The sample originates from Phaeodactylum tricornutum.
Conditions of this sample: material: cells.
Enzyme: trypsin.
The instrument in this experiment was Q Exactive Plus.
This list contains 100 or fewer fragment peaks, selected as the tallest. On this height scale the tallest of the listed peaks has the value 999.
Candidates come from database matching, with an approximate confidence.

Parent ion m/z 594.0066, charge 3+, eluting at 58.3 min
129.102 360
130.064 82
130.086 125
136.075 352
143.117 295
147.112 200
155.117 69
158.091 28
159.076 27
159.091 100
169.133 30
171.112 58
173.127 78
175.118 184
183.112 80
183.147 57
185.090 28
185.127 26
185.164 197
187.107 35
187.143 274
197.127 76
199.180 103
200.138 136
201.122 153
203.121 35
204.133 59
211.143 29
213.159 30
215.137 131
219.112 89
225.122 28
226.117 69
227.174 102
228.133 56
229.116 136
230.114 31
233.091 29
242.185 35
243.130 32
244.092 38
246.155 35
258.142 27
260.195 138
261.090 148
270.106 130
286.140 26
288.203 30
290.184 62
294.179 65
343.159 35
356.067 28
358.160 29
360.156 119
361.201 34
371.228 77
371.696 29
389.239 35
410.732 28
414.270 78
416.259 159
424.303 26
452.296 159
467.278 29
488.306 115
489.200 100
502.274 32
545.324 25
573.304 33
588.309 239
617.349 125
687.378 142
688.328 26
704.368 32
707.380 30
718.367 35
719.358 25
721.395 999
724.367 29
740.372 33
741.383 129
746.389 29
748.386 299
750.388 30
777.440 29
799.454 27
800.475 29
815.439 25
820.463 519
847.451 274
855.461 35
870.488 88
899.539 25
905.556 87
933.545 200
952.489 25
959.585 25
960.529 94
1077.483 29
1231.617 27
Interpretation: RPVVPGDVLVMEVEIK (99%)
PTMs: none
Precursor error: +0.9 ppm
Intensity explained: 47%
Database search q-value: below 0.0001
Taxon: Phaeodactylum tricornutum
Measured neutral mass: 1778.998 Da
Residues the ladder does not order: R1-V4, P5-D7
Peak assignments: 129.102 y1-H2O, 130.086 y1-NH3, 147.112 y1, 242.185 y2-H2O, 260.195 y2, 270.106 internal PGD, 358.160 internal EVE, 360.156 internal VME, 361.201 b7 2+, 371.228 y3-H2O, 389.239 y3, 410.732 b8 2+, 424.303 a4, 452.296 b4, 467.278 b9 2+, 488.306 y4, 489.200 internal MEVE, 617.349 y5, 687.378 b13-H2O 2+, 704.368 b7-NH3, 721.395 b7, 748.386 y6, 820.463 b8, 847.451 y7, 905.556 a9, 933.545 b9, 960.529 y8